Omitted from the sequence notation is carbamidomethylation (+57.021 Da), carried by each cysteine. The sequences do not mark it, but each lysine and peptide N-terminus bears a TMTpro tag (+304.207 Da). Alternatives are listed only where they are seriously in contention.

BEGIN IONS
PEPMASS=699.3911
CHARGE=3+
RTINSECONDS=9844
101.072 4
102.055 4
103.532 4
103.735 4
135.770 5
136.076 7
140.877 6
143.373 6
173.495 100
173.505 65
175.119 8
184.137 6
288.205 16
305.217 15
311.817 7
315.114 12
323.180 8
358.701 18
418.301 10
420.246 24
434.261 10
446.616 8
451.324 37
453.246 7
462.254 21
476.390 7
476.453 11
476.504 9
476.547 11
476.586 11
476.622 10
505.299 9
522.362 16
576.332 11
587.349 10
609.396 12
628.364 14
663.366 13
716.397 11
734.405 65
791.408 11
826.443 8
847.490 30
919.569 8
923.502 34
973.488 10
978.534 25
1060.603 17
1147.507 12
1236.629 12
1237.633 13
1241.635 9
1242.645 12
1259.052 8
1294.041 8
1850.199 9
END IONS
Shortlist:
1. EAASAIVNLPGCSAK	high
Mods: only the fixed ones
Monoisotopic mass: 2095.1593 Da
Matched intensity: 39%
From protein: Coatomer subunit gamma-1 (Copg1, Q9QZE5)
Measured neutral mass: 2095.151 Da
Order not fixed by the main ion series: V7-N8, G11-C12
Labelled peaks: 102.055 = E immonium, 305.217 = whole tag, 315.114 = internal PGC, 434.261 = b1, 451.324 = y1, 453.246 = y6-H2O++, 462.254 = y6++, 505.299 = b2, 522.362 = y2, 576.332 = b3, 609.396 = y3, 663.366 = b4, 716.397 = b5-H2O, 734.405 = b5, 826.443 = y5, 847.490 = b6, 923.502 = y6, 1060.603 = b8

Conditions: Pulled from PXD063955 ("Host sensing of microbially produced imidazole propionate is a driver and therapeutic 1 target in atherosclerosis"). Species sampled: Mus musculus. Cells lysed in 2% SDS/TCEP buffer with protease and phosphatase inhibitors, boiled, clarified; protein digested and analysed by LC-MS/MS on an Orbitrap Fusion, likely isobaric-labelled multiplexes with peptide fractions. For digestion, trypsin was used. Instrument and fragmentation method: Orbitrap Fusion, HCD.